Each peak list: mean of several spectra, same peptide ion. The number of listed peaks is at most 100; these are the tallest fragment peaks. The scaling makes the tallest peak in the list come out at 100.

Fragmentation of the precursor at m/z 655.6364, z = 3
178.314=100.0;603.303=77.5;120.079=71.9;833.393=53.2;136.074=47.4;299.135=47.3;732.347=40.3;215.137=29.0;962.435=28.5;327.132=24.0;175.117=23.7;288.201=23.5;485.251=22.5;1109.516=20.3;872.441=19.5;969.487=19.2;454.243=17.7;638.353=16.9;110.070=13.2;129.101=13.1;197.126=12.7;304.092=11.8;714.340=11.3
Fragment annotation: 175.117 y1, 288.201 y2, 603.303 y5, 732.347 y6, 833.393 y7, 962.435 y8, 1109.516 y9, 327.132 b2, 714.340 y6-H2O, 299.135 a2, 304.092 internal N[Deamidated]GM, 120.079 F immonium, 136.074 Y immonium
Best hit: YYLN[Deamidated]GMLFETEGEELR, 0.99
Matched intensity: 65%; Backbone bonds with an ion: 8 of 15

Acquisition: The analysed material came from Escherichia coli. Fragmented by HCD.